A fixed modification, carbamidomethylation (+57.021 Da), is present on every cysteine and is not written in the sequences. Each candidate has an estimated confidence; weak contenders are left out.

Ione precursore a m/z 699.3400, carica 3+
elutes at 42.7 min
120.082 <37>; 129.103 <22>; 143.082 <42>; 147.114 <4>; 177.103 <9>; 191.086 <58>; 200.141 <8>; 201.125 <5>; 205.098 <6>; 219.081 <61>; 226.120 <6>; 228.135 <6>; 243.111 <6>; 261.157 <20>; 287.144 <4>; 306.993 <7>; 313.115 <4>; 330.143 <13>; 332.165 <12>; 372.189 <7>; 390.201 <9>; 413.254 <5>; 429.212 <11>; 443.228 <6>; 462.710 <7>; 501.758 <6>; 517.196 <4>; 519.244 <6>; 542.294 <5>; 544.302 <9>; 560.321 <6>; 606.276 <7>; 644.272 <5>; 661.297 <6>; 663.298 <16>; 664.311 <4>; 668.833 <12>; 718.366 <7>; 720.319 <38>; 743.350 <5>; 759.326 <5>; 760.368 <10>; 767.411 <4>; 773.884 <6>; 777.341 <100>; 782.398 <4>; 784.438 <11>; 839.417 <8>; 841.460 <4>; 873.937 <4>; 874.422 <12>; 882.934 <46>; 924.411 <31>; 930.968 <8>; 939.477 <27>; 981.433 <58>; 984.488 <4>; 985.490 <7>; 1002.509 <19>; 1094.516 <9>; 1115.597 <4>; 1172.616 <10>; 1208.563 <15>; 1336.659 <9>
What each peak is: {"y1": 147.114, "y2": 261.157, "y3": 390.201, "y4": 519.244, "y5": 606.276, "y6": 663.298, "y7": 720.319, "y8": 777.341, "y9": 924.411, "y9(2+)": 462.710, "y10": 981.433, "y11": 1094.516, "y12": 1208.563, "y13": 1336.659, "y13(2+)": 668.833, "y14(2+)": 718.366, "y15(2+)": 782.398, "y16(2+)": 839.417, "y17(2+)": 882.934, "y18(2+)": 939.477, "b2": 219.081, "b3": 332.165, "b6": 661.297, "b7": 760.368, "b9": 1002.509, "b9(2+)": 501.758, "b10": 1115.597, "b11": 1172.616, "y1-H2O": 129.103, "y3-H2O": 372.189, "y8-H2O": 759.326, "y15-NH3(2+)": 773.884, "y17-H2O(2+)": 873.937, "y17-NH3(2+)": 874.422, "y18-NH3(2+)": 930.968, "b6-NH3": 644.272, "b7-NH3": 743.350, "b9-NH3": 985.490, "a2": 191.086, "GF-CO internal": 177.103, "QV-CO internal": 200.141, "IS internal": 201.125, "GF internal": 205.098, "QV internal": 228.135, "NQ internal": 243.111, "SNQ internal": 330.143, "KNLG internal": 413.254, "SNQV internal": 429.212, "ISNQ internal": 443.228, "imm F": 120.082}
Putative peptide: SMISNQVKNLGFGGGSEENK, strong
Modified residues: none
Chemical formula: C87H142N26O32S
Precursor error: -1.1 ppm
Intensity explained: 88%
From protein: Complexin-4 (CPLX4, Q7Z7G2)
Precursor neutral mass: 2094.998 Da

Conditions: The material is from Homo sapiens. Protease used: trypsin. Precursors were fragmented using HCD.